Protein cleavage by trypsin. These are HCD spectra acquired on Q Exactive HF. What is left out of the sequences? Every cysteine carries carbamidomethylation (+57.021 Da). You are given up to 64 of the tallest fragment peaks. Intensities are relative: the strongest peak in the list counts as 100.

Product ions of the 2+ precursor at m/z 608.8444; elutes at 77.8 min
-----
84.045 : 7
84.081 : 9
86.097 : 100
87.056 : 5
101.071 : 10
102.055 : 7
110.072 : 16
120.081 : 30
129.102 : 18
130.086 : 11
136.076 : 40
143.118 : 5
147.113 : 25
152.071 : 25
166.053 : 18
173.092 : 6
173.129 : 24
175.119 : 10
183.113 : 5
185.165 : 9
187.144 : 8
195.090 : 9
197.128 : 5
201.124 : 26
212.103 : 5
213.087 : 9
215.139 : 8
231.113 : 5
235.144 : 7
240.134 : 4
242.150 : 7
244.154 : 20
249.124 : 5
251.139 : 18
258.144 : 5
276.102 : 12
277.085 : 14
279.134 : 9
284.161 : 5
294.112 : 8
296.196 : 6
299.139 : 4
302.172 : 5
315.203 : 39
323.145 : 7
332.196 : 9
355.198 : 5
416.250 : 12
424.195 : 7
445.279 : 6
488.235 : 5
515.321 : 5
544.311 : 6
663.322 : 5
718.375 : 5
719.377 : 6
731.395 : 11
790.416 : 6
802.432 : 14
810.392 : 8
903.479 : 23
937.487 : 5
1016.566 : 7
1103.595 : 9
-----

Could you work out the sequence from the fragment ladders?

For the precursor at m/z 608.8444 in charge state 2+, the neutral mass is 1215.674 Da.

y ladder (C-terminus first), start = water + proton (19.018):
y1 147.113: +128.095 = K
y3 315.203: +168.090 = a mass that would fit A + P
y4 416.250: +101.047 = T
y5 515.321: +99.071 = V
y7 731.395: +216.074 = a mass that would fit D + T, or E + S
y8 802.432: +71.037 = A
y9 903.479: +101.047 = T
y10 1016.566: +113.087 = L/I
y11 1103.595: +87.029 = S
Going from the last y ion to the whole peptide (MH+): 113.09 = L/I

Partial sequence: LSLTA<gap 216.074>VT<gap 168.090>K. Mass does not tell L from I, so L stands for either.

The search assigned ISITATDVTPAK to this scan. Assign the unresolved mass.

The gap of 216.074 is TD, calculated 216.075.
The gap of 168.090 is PA, calculated 168.090.
Calculated mass 1215.671 Da; observed 1215.674 Da.

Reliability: 99%
Peak assignments:
immonium L/I	86.097
y3	315.203
b2	201.124
y1	147.113
a2	173.129
y9	903.479
y1-H2O	129.102
y8	802.432
y4	416.250
y7	731.395
y1-NH3	130.086
y11	1103.595
immonium K-NH3	84.081
IT-CO internal	187.144
IT internal	215.139
y10	1016.566
b3-H2O	296.196
TA internal	173.092
IT-H2O internal	197.128
y5	515.321
SIT-H2O internal	284.161
SIT internal	302.172
b2-H2O	183.113